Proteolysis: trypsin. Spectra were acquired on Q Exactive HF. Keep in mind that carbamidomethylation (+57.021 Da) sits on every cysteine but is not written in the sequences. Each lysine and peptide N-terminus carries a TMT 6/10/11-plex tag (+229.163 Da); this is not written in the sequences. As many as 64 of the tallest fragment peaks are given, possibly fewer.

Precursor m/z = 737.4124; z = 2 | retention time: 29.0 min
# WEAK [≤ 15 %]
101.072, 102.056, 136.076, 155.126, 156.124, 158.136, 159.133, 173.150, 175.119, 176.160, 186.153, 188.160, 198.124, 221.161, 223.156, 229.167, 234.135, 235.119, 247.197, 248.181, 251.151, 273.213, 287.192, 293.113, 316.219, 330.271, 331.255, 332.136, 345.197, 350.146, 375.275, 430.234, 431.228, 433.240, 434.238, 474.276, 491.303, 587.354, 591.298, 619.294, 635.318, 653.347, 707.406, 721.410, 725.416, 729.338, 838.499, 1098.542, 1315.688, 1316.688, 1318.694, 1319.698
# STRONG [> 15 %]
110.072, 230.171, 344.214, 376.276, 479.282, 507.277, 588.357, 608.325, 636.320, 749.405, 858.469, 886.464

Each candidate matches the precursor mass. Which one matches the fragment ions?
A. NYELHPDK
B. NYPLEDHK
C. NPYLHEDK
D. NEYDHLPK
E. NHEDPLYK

Answer: A
A count of matched b and y ions gives 11 for A, 4 for B, 4 for C, 5 for D and 3 for E.

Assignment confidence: 99%
Matched peaks: 636.320 is b3; 230.171 is tag ion; 588.357 is y3; 376.276 is y1; 749.405 is b4; 110.072 is immonium H; 344.214 is b1; 608.325 is a3; 507.277 is b2; 886.464 is b5; 479.282 is a2; 858.469 is a5; 721.410 is a4; 491.303 is y2; 316.219 is a1; 725.416 is y4; 474.276 is y2-NH3; 235.119 is int. HP; 619.294 is b3-NH3; 707.406 is y4-H2O; 838.499 is y5; 1098.542 is b7; 251.151 is int. LH; 136.076 is immonium Y; 350.146 is int. HPD; 293.113 is int. YE; 102.056 is immonium E; 223.156 is int. LH-CO